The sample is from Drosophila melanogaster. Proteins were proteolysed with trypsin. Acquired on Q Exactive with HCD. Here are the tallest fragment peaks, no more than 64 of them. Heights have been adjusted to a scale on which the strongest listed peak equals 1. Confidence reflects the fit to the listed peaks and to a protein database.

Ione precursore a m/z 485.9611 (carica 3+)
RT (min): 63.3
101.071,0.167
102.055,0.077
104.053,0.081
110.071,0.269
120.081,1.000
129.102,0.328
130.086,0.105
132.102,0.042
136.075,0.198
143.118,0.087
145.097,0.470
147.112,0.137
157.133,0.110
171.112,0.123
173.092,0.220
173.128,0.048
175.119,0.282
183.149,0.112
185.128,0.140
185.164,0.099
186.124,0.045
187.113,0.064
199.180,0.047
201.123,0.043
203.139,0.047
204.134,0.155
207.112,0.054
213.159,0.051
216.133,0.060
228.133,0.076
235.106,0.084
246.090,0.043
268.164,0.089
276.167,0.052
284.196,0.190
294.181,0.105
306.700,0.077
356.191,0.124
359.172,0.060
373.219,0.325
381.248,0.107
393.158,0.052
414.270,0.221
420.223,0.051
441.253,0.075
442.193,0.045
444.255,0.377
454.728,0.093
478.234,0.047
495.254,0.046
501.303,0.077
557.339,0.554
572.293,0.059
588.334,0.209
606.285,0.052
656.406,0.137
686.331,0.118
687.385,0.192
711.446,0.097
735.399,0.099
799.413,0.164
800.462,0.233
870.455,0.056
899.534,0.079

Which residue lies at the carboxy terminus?
Arginine, symbol R.

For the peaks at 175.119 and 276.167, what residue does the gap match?
The gap comes to 101.048. The residue that fits is threonine (T), residue mass 101.048.

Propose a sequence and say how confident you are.
KQYPLGLVLAPTR
Chance of being right: 0.99

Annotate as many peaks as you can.
b2-H2O 2+ at 120.081 | y5 at 557.339 | y4 at 444.255 | y3 at 373.219 | y1 at 175.119 | b7 at 800.462 | imm. Y at 136.075 | b6 at 687.385 | int LGL at 284.196 | imm. Q at 101.071 | int LA at 185.128 | y6 at 656.406 | y3-NH3 at 356.191 | int LG at 171.112 | int LA-CO at 157.133 | int PLGL at 381.248 | int LV-CO at 185.164 | int PLG at 268.164 | int LG-CO at 143.118 | b8 at 899.534 | y3 2+ at 187.113 | y2 at 276.167 | b3 at 420.223 | int LV at 213.159

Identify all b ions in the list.
b3, b6, b7 and b8.

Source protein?
ATP-dependent RNA helicase bel (bel, Q9VHP0), residues 376 to 388 (not unique: other genes encoding it, 1).

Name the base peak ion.
m/z 120.081 is labelled b2-H2O 2+, which refers to the first 2 residues (KQ), charge 2+ after loss of water.